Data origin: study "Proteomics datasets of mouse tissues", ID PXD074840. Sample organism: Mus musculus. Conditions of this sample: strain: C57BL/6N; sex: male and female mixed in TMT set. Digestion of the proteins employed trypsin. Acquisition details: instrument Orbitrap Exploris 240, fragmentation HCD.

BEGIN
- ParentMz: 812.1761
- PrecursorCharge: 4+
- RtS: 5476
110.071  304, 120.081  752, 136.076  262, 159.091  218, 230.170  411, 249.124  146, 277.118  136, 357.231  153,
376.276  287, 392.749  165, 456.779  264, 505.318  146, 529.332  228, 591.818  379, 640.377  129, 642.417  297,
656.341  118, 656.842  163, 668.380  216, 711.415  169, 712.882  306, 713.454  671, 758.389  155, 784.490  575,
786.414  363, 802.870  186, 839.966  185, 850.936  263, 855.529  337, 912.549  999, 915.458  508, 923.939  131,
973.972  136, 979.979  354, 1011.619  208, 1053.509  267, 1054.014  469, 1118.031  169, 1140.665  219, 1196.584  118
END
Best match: (+229.16)-WLLAAAGVEFEEEFLETREQYEK(+229.16) - 0.99
PTMs: a TMT 6/10/11-plex tag on the N-terminus and a TMT 6/10/11-plex tag on K23
Molecular formula: C144[13C]8H227N31[15N]2O45
Precursor error: +1.7 ppm
Species: Mus musculus
Order taken from the database: W1-L2, T17-Q20
Explained peaks: imm. F 120.081 | imm. Y 136.076 | imm. W 159.091 | intact tag 230.170 | EF-CO internal 249.124 | EF internal 277.118 | y1 376.276 | y2 505.318 | b2 529.332 | y7++ 591.818 | b3 642.417 | y8++ 656.341 | y8++ isotope 656.842 | y3 668.380 | y9++ 712.882 | b4 713.454 | b5 784.490 | y10++ 786.414 | y11++ 850.936 | b6 855.529 | b7 912.549 | y12++ 915.458 | y13++ 979.979 | b8 1011.619 | y14++ 1053.509 | y14++ isotope 1054.014 | y15++ 1118.031 | b9 1140.665